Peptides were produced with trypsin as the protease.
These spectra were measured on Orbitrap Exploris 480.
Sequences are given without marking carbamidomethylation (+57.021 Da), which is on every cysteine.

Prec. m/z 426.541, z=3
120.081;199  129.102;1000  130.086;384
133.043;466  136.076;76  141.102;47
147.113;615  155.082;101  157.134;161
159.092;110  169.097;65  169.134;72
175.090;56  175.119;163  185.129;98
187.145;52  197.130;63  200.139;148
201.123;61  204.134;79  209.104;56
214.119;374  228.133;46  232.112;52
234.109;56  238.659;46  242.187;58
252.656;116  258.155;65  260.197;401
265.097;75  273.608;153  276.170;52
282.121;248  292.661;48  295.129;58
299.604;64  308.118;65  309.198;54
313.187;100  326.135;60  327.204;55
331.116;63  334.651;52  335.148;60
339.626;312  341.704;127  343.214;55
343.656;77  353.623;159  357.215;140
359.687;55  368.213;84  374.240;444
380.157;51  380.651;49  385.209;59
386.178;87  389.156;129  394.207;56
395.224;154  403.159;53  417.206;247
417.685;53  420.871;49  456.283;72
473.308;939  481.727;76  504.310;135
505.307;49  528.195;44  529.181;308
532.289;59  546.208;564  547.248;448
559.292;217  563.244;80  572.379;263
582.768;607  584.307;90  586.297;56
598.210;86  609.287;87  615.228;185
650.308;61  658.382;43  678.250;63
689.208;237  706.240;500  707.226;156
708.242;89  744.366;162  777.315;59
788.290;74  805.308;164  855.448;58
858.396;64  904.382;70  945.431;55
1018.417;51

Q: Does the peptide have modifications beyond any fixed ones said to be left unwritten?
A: No, none to report.

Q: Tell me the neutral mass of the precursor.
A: 1276.601 Da, which is the difference m/z − 1.00728 multiplied by 3.

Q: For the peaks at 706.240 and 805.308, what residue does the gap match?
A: The spacing comes out at 99.068. That corresponds to valine (V), residue mass 99.068.

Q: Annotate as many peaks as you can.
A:
mz,ion
129.102,y1-18
130.086,y1-17
133.043,a1
147.113,y1
200.139,int(NL-28)
214.119,int(VN)
228.133,int(NL)
242.187,y2-18
260.197,y2
265.097,b5-17^2
273.608,b5^2
313.187,int(VVN)
327.204,int(VNL)
353.623,b6^2
357.215,y3-17
374.240,y3
386.178,int(GRGD)
403.159,b7^2
456.283,y4-17
473.308,y4
528.195,b5-18
529.181,b5-17
546.208,b5
559.292,y10^2
572.379,y5
689.208,b6-17
706.240,b6
777.315,a7
805.308,b7
904.382,b8
1018.417,b9

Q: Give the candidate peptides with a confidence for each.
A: CGRGDCVVNLK
Confidence: 99%
Also possible: none found

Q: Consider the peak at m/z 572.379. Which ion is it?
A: For m/z 572.379, the assignment is y5: the last 5 residues (VVNLK), charge 1+.

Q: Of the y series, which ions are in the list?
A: y1, y2, y3, y4, y5 and y10.

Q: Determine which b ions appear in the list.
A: b5, b6, b7, b8 and b9.

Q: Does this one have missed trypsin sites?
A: The chain stayed uncut after R3, which makes 1.